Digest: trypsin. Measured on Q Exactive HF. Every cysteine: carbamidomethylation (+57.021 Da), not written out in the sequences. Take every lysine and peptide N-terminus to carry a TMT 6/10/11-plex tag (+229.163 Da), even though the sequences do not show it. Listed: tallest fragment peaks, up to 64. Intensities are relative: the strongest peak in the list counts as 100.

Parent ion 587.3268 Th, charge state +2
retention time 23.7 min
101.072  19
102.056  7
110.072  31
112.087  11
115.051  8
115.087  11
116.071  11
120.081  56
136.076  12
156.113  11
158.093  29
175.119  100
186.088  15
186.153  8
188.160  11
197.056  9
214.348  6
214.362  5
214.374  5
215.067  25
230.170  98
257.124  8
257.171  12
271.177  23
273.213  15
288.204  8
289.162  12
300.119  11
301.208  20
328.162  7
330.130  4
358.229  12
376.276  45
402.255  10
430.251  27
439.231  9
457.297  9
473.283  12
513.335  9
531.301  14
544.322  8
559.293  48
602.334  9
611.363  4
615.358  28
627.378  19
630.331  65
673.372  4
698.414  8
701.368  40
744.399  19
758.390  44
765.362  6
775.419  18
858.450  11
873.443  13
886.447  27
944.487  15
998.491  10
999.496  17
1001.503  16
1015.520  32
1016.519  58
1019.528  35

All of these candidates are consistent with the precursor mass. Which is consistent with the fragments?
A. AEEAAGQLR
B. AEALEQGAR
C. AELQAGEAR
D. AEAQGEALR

A, i.e. AEEAAGQLR. Matched ions (b and y): 14 for A, 6 for B, 5 for C and 8 for D.

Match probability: 0.99
Peak assignments: 175.119 [y1]; 288.204 [y2]; 473.283 [y4]; 544.322 [y5]; 615.358 [y6]; 744.399 [y7]; 873.443 [y8]; 301.208 [b1]; 430.251 [b2]; 559.293 [b3]; 630.331 [b4]; 701.368 [b5]; 758.390 [b6]; 886.447 [b7]; 158.093 [y1-NH3]; 271.177 [y2-NH3]; 273.213 [a1]; 402.255 [a2]; 531.301 [a3]; 602.334 [a4]; 673.372 [a5]; 858.450 [a7]; 186.088 [internal-GQ]; 257.124 [internal-AGQ]; 328.162 [internal-AAGQ]; 330.130 [internal-EEA]; 101.072 [immonium Q]; 102.056 [immonium E]; 112.087 [immonium R-NH3]; 230.170 [cleaved tag]